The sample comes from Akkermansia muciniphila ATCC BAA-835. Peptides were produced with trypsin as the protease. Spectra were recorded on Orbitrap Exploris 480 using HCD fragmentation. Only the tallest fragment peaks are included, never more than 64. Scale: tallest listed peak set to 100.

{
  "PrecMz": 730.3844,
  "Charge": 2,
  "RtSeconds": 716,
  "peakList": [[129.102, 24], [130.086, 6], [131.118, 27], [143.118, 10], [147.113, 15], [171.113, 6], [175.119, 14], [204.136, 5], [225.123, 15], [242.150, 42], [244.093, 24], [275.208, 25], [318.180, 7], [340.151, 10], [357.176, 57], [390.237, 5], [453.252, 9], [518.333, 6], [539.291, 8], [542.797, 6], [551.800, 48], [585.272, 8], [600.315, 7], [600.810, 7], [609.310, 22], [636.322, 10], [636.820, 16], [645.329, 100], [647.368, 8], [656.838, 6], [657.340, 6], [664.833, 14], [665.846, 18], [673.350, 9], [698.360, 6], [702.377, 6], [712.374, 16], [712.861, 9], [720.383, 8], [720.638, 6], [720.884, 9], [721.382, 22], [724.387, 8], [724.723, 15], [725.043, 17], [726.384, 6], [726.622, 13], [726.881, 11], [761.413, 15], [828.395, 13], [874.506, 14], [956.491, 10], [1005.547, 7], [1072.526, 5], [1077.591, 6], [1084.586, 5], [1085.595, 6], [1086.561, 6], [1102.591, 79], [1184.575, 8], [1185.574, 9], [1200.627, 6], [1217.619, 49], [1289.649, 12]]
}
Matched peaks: 129.102 y1-H2O | 130.086 y1-NH3 | 147.113 y1 | 225.123 b2-NH3 | 242.150 b2 | 244.093 QD internal | 275.208 y2 | 340.151 b3-NH3 | 357.176 b3 | 390.237 y3 | 518.333 y4 | 542.797 y9-H2O²⁺ | 551.800 y9²⁺ | 585.272 b5 | 600.315 y10-H2O²⁺ | 600.810 y10-NH3²⁺ | 609.310 y10²⁺ | 647.368 y5 | 656.838 b11²⁺ | 657.340 b11²⁺ 13C | 664.833 y11-NH3²⁺ | 673.350 y11²⁺ | 698.360 b6 | 720.884 p-H2O²⁺ | 721.382 p-NH3²⁺ | 761.413 y6 | 874.506 y7 | 1005.547 y8 | 1084.586 y9-H2O | 1085.595 y9-H2O 13C | 1102.591 y9 | 1184.575 b10 | 1185.574 b10 13C | 1217.619 y10
Assignment: LQDPMLNEKDKK as its M+1 isotope [0.90]
Modifications: none
Chemical formula: C62H107N17O21S
Calculated mass: 1457.7548 Da
Intensity explained: 60%
Neutral mass: 1458.754 Da (M+1 peak)